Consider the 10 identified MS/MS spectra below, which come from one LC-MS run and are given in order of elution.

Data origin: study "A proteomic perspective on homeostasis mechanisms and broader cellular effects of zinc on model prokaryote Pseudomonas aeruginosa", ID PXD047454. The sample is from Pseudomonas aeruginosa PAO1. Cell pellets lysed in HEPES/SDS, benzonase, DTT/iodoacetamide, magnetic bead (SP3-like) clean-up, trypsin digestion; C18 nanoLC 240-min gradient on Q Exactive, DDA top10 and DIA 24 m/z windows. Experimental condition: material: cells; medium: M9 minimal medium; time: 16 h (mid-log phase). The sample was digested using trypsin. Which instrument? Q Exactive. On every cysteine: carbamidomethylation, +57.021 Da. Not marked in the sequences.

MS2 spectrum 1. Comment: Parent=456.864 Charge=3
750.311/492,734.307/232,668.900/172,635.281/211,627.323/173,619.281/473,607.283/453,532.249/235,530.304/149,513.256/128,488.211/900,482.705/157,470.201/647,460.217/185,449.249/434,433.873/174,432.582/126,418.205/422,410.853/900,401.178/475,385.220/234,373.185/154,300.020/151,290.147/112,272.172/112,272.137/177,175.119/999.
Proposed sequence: RDESFDSNQDR (confident)
Peak labels: 175.119 y1, 272.137 b2, 290.147 y2, 373.185 a3, 401.178 b3, 418.205 y3, 460.217 a4, 470.201 b4-H2O, 488.211 b4, 532.249 y4, 607.283 a5, 619.281 y5, 635.281 b5, 734.307 y6, 750.311 b6

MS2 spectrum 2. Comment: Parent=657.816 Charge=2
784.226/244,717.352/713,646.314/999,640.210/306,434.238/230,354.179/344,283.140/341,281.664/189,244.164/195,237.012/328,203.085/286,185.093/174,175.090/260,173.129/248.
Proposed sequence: SLDPGQAPDATSR (probable)
Peak labels: 173.129 a2, 283.140 int PGQ, 354.179 int PGQA, 434.238 y4, 646.314 y6, 717.352 y7

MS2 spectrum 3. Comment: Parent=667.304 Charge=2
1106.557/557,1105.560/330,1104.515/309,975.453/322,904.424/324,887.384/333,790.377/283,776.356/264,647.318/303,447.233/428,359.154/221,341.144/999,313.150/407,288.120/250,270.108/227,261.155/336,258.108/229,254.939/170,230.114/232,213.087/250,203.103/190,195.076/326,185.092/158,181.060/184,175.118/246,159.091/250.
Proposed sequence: ETGAAQEAEWNK (confident)
Peak labels: 159.091 immonium W, 203.103 a2, 213.087 b2-H2O, 230.114 int TGA, 258.108 int QE, 261.155 y2, 270.108 b3-H2O, 288.120 b3, 341.144 b4-H2O, 359.154 b4, 447.233 y3, 647.318 y5, 776.356 y6, 887.384 b9, 904.424 y7, 975.453 y8

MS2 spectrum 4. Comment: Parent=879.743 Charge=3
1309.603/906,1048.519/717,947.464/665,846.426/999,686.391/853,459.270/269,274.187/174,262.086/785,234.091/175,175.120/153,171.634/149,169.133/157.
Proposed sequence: TCNGSGAKPGTTPVTCTTCGGIGQVR (probable)
Peak labels: 175.120 y1, 234.091 a2, 262.086 b2, 274.187 y2, 459.270 y4, 686.391 y7, 846.426 y8, 947.464 y9, 1048.519 y10, 1309.603 y12

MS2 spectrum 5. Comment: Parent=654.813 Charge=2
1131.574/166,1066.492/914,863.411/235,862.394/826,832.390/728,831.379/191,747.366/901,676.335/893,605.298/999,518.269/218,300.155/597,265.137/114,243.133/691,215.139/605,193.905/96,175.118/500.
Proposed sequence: LEGFDAASGGATGR (confident)
Peak labels: 175.118 y1, 215.139 a2, 243.133 b2, 300.155 b3, 518.269 y6, 605.298 y7, 676.335 y8, 747.366 y9, 862.394 y10, 1066.492 y12

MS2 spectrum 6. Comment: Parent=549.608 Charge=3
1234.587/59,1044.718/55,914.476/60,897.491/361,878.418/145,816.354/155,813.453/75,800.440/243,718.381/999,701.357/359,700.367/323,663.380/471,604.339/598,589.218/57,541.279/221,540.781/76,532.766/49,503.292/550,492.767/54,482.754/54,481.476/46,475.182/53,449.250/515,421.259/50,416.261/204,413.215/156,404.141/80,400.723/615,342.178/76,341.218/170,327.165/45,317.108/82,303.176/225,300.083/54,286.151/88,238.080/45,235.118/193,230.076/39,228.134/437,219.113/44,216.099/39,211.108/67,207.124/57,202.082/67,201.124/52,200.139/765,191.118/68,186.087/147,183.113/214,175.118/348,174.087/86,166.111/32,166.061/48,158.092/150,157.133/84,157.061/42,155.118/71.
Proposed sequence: NLNASSNDLNTSLQR (confident)
Peak labels: 158.092 y1-NH3, 174.087 int SN-CO, 175.118 y1, 183.113 int SL-H2O, 186.087 int NA, 200.139 a2, 201.124 int SL, 202.082 int SN, 211.108 b2-NH3, 216.099 int NT, 228.134 b2, 230.076 int ND, 286.151 y2-NH3, 303.176 y2, 317.108 int SND, 342.178 b3, 404.141 int SSND, 413.215 b4, 416.261 y3, 503.292 y4, 604.339 y5, 700.367 y6-H2O, 701.357 y6-NH3, 718.381 y6, 813.453 y7-H2O, 816.354 b8, 1234.587 y11

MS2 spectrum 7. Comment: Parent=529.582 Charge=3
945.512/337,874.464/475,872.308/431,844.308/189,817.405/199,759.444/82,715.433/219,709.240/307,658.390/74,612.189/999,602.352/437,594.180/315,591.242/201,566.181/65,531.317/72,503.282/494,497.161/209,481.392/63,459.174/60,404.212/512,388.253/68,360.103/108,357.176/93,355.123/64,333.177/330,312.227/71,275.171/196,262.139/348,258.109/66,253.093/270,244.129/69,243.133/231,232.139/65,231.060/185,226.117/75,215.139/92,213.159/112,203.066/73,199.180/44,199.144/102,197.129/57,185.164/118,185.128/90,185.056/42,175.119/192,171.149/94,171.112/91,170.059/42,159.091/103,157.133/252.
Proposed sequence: HDEDDPYLVVAADK (confident)
Peak labels: 171.112 int VA, 171.149 int VV-CO, 185.164 int LV-CO, 199.144 int VV, 203.066 int DD-CO, 213.159 int LV, 231.060 int DD, 244.129 y2-H2O, 253.093 b2, 258.109 int AAD, 262.139 y2, 312.227 int LVV, 333.177 y3, 355.123 b6 2+, 357.176 int VAAD, 360.103 int DED, 404.212 y4, 497.161 b4, 503.282 y5, 594.180 b5-H2O, 602.352 y6, 612.189 b5, 709.240 b6, 715.433 y7, 844.308 a7, 872.308 b7

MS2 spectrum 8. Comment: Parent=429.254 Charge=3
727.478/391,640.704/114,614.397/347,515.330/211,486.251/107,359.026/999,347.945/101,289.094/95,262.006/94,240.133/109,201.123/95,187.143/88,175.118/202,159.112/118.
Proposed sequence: VSDEKIVQLVR (probable)
Peak labels: 159.112 a2, 175.118 y1, 515.330 y4, 614.397 y5, 727.478 y6

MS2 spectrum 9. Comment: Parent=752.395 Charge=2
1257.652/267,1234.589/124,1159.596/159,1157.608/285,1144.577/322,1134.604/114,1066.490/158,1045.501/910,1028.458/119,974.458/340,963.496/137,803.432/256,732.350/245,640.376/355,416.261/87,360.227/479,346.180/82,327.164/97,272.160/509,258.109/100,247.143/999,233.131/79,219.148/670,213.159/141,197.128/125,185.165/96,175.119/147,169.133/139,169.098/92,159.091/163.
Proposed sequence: FVLVANQNSDQLR (confident)
Peak labels: 175.119 y1, 185.165 int VL-CO, 213.159 int VL, 219.148 a2, 247.143 b2, 360.227 b3, 416.261 y3, 732.350 y6, 974.458 y8, 1028.458 y9-NH3, 1045.501 y9, 1144.577 y10, 1257.652 y11

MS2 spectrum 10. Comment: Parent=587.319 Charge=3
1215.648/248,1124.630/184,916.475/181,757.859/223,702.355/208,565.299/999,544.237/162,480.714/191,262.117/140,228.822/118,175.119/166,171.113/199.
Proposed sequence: GIGGFLGELTLHPFSSK (probable)
Peak labels: 171.113 b2, 262.117 int GGF, 565.299 y5, 702.355 y6, 916.475 y8, 1215.648 y11